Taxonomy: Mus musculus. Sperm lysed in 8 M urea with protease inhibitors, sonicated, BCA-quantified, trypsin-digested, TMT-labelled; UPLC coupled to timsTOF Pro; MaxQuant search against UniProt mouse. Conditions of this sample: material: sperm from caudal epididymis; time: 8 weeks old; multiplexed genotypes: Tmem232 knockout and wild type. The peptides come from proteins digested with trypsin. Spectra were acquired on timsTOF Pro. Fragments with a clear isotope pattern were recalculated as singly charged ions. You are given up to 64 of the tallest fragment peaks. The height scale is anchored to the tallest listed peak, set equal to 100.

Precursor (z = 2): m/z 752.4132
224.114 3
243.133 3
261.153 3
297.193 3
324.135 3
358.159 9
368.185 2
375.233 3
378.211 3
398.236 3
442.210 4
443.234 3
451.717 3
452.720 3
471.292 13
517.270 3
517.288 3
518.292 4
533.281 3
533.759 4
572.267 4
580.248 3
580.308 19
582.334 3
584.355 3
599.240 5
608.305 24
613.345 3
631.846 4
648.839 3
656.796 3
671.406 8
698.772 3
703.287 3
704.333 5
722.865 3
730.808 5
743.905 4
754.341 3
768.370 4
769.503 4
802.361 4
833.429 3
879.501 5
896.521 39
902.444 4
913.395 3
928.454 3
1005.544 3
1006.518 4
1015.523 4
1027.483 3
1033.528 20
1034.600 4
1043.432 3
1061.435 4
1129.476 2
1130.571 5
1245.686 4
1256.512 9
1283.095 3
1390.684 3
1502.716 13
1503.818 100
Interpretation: LEDLHPQSLPLNK [confident, 99%]
Error: +1.7 ppm
Intensity explained: 62%
Cleavages seen: 8 of 12
Protein: Lymphocyte antigen 6 complex locus protein G5c (Ly6g5c, Q8K1T5)
Organism: Mus musculus
Neutral mass: 1502.812 Da
Identified fragments: 1503.818 is prec, 896.521 is y8, 608.305 is b5, 1033.528 is b9, 580.308 is a5, 471.292 is y4, 358.159 is b3, 671.406 is y6, 1130.571 is b10, 879.501 is y8-NH3, 1015.523 is b9-H2O, 743.905 is prec-NH3++, 902.444 is b8-H2O, 833.429 is b7, 261.153 is y2, 451.717 is b8-H2O++, 243.133 is b2, 517.270 is b9++, 517.288 is y9++